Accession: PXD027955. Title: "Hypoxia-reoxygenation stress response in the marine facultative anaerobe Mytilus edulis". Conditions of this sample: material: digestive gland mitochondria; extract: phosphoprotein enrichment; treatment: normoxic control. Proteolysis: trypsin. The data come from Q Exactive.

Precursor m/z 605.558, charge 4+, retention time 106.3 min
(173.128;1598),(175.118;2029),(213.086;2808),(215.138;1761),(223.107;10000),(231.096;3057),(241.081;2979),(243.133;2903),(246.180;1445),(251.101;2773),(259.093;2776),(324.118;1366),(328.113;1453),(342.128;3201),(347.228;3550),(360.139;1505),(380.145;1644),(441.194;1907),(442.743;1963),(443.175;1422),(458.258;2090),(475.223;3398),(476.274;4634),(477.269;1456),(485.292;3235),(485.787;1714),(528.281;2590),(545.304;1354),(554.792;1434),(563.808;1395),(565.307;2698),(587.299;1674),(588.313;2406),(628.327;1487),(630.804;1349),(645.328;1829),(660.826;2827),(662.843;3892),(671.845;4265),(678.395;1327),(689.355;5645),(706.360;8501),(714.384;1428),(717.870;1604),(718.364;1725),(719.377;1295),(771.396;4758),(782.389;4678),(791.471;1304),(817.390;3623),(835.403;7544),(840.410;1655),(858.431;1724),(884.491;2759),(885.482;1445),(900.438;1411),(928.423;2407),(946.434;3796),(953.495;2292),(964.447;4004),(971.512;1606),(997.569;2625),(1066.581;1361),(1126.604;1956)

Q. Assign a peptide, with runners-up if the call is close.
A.
1. LREEKDLLEESLEETEETVK (prob. 0.99)

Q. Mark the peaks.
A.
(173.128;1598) [unassigned],(175.118;2029) [unassigned],(213.086;2808) [int. ET-H2O],(215.138;1761) [int. LE-CO],(223.107;10000) [unassigned],(231.096;3057) [int. ET],(241.081;2979) [int. EE-H2O],(243.133;2903) [int. LE],(246.180;1445) [y2],(251.101;2773) [unassigned],(259.093;2776) [int. EE],(324.118;1366) [unassigned],(328.113;1453) [unassigned],(342.128;3201) [int. EET-H2O],(347.228;3550) [y3],(360.139;1505) [int. EET],(380.145;1644) [unassigned],(441.194;1907) [unassigned],(442.743;1963) [b7^2],(443.175;1422) [unassigned],(458.258;2090) [y4-H2O],(475.223;3398) [unassigned],(476.274;4634) [y4],(477.269;1456) [unassigned],(485.292;3235) [unassigned],(485.787;1714) [unassigned],(528.281;2590) [b4],(545.304;1354) [unassigned],(554.792;1434) [unassigned],(563.808;1395) [b9^2],(565.307;2698) [unassigned],(587.299;1674) [y5-H2O],(588.313;2406) [unassigned],(628.327;1487) [b10^2],(630.804;1349) [unassigned],(645.328;1829) [unassigned],(660.826;2827) [unassigned],(662.843;3892) [b11-H2O^2],(671.845;4265) [b11^2],(678.395;1327) [unassigned],(689.355;5645) [unassigned],(706.360;8501) [y6],(714.384;1428) [unassigned],(717.870;1604) [unassigned],(718.364;1725) [unassigned],(719.377;1295) [b12-H2O^2],(771.396;4758) [b6],(782.389;4678) [unassigned],(791.471;1304) [unassigned],(817.390;3623) [y7-H2O],(835.403;7544) [y7],(840.410;1655) [unassigned],(858.431;1724) [unassigned],(884.491;2759) [b7],(885.482;1445) [unassigned],(900.438;1411) [unassigned],(928.423;2407) [unassigned],(946.434;3796) [y8-H2O],(953.495;2292) [unassigned],(964.447;4004) [y8],(971.512;1606) [unassigned],(997.569;2625) [b8],(1066.581;1361) [unassigned],(1126.604;1956) [b9]

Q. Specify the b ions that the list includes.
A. b4, b6, b7, b8, b9, b10 and b11.